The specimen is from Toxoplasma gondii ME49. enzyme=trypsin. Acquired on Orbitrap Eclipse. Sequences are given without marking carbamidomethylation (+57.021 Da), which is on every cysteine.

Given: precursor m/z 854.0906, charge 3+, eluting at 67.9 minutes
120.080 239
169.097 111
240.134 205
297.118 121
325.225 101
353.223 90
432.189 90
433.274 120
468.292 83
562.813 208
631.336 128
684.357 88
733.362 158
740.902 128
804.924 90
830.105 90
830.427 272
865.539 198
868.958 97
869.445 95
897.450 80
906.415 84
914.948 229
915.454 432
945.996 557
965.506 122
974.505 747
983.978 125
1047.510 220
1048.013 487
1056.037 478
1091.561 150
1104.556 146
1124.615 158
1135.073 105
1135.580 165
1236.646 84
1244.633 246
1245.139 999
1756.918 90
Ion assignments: 468.292 (y4), 865.539 (y8), 433.274 (y8++), 1124.615 (y11), 562.813 (y11++), 684.357 (y14++), 740.902 (y15++), 804.924 (y16++), 868.958 (y18++), 945.996 (y20++), 974.505 (y21++), 1056.037 (y22++), 1091.561 (y23++), 1135.073 (y24++), 965.506 (y21-H2O++), 432.189 (b5-H2O), 120.080 (imm F), 1135.580 (y24++ isotope)
Interpretation: SGFSAYGPGGAQLAGDSGDGALRPVPR (firm, 99%)
PTMs: none; Formula: C110H170N34O37; Theoretical neutral mass: 2559.2466 Da; Mass error: +1.3 ppm; Explained intensity: 45%; Protein match: CW-type Zinc Finger protein (TGME49_221200, S8GJC2); Residues: 2676-2702; Observed mass: 2559.250 Da